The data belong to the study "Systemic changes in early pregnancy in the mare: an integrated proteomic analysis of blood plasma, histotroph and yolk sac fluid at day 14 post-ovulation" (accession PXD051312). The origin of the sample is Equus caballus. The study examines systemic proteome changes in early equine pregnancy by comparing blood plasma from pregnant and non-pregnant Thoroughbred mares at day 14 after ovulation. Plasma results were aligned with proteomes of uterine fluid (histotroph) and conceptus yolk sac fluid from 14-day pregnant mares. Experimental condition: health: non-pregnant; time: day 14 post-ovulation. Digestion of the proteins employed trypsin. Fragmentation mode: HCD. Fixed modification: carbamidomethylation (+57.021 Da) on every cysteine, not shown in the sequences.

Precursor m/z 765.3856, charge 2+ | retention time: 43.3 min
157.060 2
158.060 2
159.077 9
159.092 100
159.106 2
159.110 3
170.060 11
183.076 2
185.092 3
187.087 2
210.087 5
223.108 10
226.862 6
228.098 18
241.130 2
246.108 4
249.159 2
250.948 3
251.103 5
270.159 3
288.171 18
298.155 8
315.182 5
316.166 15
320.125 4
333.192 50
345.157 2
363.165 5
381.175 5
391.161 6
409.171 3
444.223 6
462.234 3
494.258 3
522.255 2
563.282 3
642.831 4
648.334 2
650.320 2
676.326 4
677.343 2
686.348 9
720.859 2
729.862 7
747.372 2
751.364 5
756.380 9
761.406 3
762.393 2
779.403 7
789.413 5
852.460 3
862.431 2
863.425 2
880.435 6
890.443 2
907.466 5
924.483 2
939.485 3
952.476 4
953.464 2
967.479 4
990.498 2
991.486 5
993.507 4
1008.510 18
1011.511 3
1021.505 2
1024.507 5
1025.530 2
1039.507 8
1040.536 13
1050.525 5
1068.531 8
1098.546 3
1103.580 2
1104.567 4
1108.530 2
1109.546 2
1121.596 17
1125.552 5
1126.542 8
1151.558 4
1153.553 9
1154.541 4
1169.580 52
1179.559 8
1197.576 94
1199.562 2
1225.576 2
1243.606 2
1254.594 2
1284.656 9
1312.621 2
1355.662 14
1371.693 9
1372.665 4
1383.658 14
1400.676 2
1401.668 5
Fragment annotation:
- y(2) +WK, 333.192
- y(3) +E, 462.234
- y(4) +T, 563.282
- y(5) +S, 650.320
- y(6) +T, 751.364
- y(7) +R, 907.466
- y(8) +T, 1008.510
- y(9) +L, 1121.596
- y(10) +Y, 1284.656
- y(10)++, 642.831
- y(11) +S, 1371.693
- y(11)++, 686.348
- y(12)++ +S, 729.862
- b(2) +AS, 159.077
- b(3) +S, 246.108
- b(4) +Y, 409.171
- b(5) +L, 522.255
- b(7) +TR, 779.403
- b(9) +TS, 967.479
- b(10) +T, 1068.531
- b(11) +E, 1197.576
- b(12) +W, 1383.658
- y(2)-H2O, 315.182
- y(2)-NH3, 316.166
- y(3)-H2O, 444.223
- y(7)-NH3, 890.443
- y(8)-H2O, 990.498
- y(8)-NH3, 991.486
- y(9)-H2O, 1103.580
- y(9)-NH3, 1104.567
- y(11)-H2O++, 677.343
- y(12)-H2O++, 720.859
- b(3)-H2O, 228.098
- b(4)-H2O, 391.161
- b(8)-H2O, 862.431
- b(8)-NH3, 863.425
- b(10)-H2O, 1050.525
- b(11)-H2O, 1179.559
- a(4), 381.175
- a(5), 494.258
- a(9), 939.485
- a(10), 1040.536
- a(11), 1169.580
- a(12), 1355.662
- parent-H2O++, 756.380
- SY-CO internal, 223.108
- SY internal, 251.103
- Imm-W, 159.092
Best candidate: ASSYLTRTSTEWK (confident, 99%)
Chemical formula: C67H104N18O23 | Calculated mass: 1528.7522 Da | Bond coverage: 12 of 12 | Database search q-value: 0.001 | Measured neutral mass: 1528.757 Da | Order taken from the database: none